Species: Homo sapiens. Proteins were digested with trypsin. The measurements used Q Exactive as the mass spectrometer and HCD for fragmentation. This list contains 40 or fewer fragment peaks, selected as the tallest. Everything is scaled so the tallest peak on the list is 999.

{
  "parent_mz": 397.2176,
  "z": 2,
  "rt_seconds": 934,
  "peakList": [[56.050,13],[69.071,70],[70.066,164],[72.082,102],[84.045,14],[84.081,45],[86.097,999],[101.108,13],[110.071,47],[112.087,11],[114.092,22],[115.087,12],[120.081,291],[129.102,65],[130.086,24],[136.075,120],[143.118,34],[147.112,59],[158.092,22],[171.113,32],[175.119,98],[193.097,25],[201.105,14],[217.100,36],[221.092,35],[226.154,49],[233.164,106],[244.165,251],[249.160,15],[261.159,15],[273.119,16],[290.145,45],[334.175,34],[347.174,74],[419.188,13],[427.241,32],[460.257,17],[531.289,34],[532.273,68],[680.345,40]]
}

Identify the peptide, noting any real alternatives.
IGYLCPK
ID confidence: 0.99

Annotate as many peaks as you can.
mz,ion
86.097,imm. L/I
244.165,y2
70.066,imm. P
136.075,imm. Y
347.174,y3
129.102,y1-H2O
147.112,y1
226.154,y2-H2O
84.081,imm. K-NH3
680.345,y6
217.100,int(LC)
221.092,int(GY)
143.118,a2
334.175,b3
171.113,b2
193.097,int(GY-CO)
130.086,y1-NH3
460.257,y4
101.108,imm. K

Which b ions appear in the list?
b2 and b3.

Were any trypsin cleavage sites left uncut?
The peptide contains none.

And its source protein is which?
Serine protease inhibitor Kazal-type 5 (SPINK5, Q9NQ38), residues 1002 to 1008.

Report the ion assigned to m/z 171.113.
At m/z 171.113 the ion is b2, which denotes the first 2 residues (IG), charge 1+.